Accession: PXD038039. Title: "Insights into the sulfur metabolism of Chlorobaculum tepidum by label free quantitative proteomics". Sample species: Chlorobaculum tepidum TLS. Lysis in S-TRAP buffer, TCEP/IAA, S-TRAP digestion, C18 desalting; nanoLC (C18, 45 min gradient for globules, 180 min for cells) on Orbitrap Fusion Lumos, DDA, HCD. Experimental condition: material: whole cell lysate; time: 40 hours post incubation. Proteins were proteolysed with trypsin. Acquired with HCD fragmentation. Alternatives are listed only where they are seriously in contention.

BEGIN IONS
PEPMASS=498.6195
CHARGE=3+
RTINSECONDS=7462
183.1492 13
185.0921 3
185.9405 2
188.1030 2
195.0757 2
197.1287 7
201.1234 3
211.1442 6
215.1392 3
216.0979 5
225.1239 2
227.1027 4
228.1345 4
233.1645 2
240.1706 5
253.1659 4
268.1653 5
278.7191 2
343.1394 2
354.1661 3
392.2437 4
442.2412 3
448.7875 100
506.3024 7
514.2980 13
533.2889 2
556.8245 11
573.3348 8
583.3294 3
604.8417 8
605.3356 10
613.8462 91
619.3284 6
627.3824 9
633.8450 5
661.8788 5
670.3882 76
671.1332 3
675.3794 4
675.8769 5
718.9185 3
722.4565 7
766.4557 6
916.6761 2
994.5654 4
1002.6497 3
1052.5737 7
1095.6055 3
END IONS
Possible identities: {"GPINTDIRLPLER": 0.99}
Monoisotopic mass: 1492.8362 Da | Matched intensity: 80% | Cleavages seen: 9 of 12 | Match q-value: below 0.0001 | Taxon: Chlorobaculum tepidum | Measured neutral mass: 1492.837 Da
Matched peaks:
| m/z | ion |
|---|---|
| 448.7875 | y7^2+ |
| 613.8462 | y10^2+ |
| 670.3882 | y11^2+ |
| 183.1492 | int(PI-CO) |
| 514.2980 | y4 |
| 556.8245 | y9^2+ |
| 605.3356 | y10-NH3^2+ |
| 627.3824 | y5 |
| 604.8417 | y10-H2O^2+ |
| 506.3024 | y8^2+ |
| 766.4557 | y6-NH3 |
| 211.1442 | int(PI) |
| 268.1653 | b3 |
| 216.0979 | int(NT) |
| 240.1706 | a3 |
| 661.8788 | y11-NH3^2+ |
| 392.2437 | y6^2+ |
| 994.5654 | y8-NH3 |
| 228.1345 | int(IN) |
| 718.9185 | y12^2+ |
| 1095.6055 | y9-NH3 |
| 188.1030 | int(NT-CO) |